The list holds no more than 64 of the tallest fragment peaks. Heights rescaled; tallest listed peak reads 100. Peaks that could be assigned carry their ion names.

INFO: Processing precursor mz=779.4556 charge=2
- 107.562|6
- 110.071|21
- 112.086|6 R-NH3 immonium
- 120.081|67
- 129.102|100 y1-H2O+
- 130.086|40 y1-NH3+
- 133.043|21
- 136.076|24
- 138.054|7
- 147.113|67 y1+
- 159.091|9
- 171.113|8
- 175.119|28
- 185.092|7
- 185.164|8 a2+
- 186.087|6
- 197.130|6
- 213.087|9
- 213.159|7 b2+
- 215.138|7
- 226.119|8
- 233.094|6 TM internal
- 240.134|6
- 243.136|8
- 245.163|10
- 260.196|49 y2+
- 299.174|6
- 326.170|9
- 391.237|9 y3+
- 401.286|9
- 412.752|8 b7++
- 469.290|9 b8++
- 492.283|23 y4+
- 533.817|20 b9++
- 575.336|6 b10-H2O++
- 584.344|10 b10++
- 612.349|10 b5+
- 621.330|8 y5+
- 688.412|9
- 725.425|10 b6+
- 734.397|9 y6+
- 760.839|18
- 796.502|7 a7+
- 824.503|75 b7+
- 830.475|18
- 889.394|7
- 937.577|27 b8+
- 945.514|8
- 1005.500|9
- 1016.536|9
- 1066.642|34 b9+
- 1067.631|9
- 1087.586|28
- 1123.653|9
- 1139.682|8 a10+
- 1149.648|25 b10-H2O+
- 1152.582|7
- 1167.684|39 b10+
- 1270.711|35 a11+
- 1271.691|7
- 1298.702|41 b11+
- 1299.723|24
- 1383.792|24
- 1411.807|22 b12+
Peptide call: VLRNELVIETMLK [95%]
PTMs: none; Calculated mass: 1556.8960 Da; Mass error: +0.4 ppm; Share of listed intensity explained: 60%; Backbone bonds with an ion: 9 of 12; Observed mass: 1556.897 Da; Order not shown by the fragments: V1-L2, R3-E5

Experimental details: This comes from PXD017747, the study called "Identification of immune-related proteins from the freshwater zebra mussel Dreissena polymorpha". The specimen is from Dreissena polymorpha. Peptides were produced with trypsin as the protease. MS instrument: Q Exactive HF.